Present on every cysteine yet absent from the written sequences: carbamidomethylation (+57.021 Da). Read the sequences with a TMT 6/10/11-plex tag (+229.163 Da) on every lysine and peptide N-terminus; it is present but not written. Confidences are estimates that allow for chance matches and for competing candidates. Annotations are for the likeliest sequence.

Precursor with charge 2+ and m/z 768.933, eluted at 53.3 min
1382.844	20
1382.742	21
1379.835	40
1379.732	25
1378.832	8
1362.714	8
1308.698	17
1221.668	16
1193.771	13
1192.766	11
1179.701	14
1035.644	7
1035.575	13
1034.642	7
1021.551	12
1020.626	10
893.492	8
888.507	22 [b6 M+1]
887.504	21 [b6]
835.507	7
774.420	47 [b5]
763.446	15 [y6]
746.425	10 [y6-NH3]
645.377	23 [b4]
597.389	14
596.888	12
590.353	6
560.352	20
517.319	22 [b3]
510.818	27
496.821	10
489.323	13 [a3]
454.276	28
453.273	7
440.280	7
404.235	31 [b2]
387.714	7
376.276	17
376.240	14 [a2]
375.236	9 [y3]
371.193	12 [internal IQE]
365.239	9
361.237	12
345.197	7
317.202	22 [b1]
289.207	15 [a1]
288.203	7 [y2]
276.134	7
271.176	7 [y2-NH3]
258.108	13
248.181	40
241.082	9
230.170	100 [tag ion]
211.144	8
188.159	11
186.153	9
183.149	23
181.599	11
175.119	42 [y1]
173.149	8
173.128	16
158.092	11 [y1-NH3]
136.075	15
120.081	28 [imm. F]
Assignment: SSIQELFQSIR
Estimated confidence: almost certain
Not ruled out: none
Theoretical neutral mass: 1535.8510 Da; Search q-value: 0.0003; Stretches of unproven order: F7-Q8

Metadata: The sample is from Rattus norvegicus. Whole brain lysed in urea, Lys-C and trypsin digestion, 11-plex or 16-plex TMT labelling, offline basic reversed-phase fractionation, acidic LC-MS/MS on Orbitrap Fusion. Sample details: material: whole brain. The sample was digested using trypsin. Mass spectrometer: Orbitrap Fusion. Fragmentation method: HCD.